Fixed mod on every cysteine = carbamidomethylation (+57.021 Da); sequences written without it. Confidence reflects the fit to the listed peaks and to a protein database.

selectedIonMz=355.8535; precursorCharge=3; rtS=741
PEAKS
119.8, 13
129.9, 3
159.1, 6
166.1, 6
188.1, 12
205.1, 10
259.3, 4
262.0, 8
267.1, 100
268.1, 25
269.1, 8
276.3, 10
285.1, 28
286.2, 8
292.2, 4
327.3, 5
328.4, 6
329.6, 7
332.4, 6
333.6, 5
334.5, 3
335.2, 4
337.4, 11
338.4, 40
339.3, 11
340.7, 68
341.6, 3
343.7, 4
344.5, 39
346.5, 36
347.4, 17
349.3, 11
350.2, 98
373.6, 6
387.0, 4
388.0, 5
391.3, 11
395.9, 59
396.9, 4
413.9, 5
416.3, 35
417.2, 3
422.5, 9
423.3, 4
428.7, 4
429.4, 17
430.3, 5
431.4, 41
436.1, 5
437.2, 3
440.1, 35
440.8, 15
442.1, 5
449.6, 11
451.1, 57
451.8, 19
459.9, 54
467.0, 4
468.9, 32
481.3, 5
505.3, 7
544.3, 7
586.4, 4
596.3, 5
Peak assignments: 205.1: y1, 292.2: y2, 395.9: y6(2+), 459.9: y7(2+), 276.3: b2, 431.4: b7(2+), 422.5: b7-H2O(2+), 338.4: y5(2+) or b5(2+), 391.3: y3 or b3, 350.2: precursor-H2O(3+), 159.1: imm W
ID: FQDKRVSW
Estimated confidence: 99%
Could also be: none
Theoretical neutral mass: 1064.5403 Da
Matched intensity: 31%
Cleavages seen: 4 of 7
From protein: Galectin-3-binding protein (LGALS3BP, Q08380)
Location: 471-478
Species: Homo sapiens
Precursor neutral mass: 1064.539 Da
Order not shown by the fragments: D3-V6

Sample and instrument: The sample under study is from Homo sapiens. Sample conditions: strain: Expi293F; material: purified protein from PI-PLC-released cell supernatant; genotype: transient expression of HA-NTNG2; extract: HA affinity purification, in-gel chymotrypsin digest. Protein cleavage by chymotrypsin. Analysis was carried out on LTQ Orbitrap Velos. Fragment masses are of low resolution, good to about 0.5 m/z.